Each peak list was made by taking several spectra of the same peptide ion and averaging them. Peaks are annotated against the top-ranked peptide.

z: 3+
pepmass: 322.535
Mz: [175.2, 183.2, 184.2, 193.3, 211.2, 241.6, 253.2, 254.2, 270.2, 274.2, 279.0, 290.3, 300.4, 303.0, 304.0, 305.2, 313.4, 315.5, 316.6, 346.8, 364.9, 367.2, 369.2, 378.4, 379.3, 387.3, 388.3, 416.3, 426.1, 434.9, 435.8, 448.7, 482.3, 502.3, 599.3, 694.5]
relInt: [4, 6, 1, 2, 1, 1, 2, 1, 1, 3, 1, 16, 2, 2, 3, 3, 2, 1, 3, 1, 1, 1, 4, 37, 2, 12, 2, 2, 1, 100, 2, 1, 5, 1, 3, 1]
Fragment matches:
y1	175.2
a2	183.2
y2	274.2
b5++	290.3
y5++	300.4
parent-H2O+++	316.6
y6++	378.4
y3	387.3
y3 isotope	388.3
y7++	434.9
y5	599.3
Call: PIRPDLVR (high, 99%)
Mods: none
Calculated mass: 964.5818 Da
Share of listed intensity explained: 81%
Backbone bonds with an ion: 6 of 7
Order not fixed by the main ion series: P4-D5

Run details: The analysed material came from Schizosaccharomyces pombe. These are CID spectra. Fragments were measured at unit resolution, so match them within 0.5 m/z.